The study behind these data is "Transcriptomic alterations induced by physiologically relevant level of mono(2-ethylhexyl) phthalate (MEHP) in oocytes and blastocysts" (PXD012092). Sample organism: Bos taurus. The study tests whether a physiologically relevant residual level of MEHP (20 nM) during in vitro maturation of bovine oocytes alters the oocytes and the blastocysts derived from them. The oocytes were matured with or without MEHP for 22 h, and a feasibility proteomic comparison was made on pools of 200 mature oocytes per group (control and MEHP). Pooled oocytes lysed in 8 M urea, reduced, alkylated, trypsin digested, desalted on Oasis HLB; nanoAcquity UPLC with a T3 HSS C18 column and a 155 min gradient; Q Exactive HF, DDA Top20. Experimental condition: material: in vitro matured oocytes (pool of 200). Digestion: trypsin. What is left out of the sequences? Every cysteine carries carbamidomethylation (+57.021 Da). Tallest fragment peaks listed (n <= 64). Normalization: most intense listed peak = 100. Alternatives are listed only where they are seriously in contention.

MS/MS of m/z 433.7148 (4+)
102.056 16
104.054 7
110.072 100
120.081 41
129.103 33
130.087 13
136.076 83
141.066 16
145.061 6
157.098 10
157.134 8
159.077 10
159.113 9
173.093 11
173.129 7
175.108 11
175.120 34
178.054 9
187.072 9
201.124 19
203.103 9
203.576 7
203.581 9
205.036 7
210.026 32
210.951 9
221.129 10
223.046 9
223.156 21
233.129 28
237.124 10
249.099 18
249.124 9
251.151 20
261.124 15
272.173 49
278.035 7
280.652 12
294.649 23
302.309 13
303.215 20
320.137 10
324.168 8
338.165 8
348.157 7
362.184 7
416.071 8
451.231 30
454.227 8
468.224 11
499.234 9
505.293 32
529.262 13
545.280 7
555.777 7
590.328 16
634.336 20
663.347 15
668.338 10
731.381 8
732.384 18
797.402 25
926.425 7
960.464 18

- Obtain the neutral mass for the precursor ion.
  Neutral mass = 4 × (m/z − 1.00728) = 1730.830 Da.

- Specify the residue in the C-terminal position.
  Arginine, R.

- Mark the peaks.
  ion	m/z
Imm-H	110.07
Imm-Y	136.08
y1	175.12
y4	505.29
b4	451.23
int(PY-CO)	233.13
y6	797.40
b5++	294.65
a2	223.16
y5	634.34
y2	303.22
b2	251.15
y7	960.46
Imm-E	102.06
int(PY)	261.12
y8++	529.26
b8++	468.22
b6++	338.17
int(SPY)	348.16
Imm-M	104.05

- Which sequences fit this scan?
  1. HLAEHSPYYEAMKR (99%)

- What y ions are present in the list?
  y1, y2, y4, y5, y6, y7 and y8.

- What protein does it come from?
  Heat shock protein 75 kDa, mitochondrial (TRAP1, Q2TBI4), residues 505 to 518.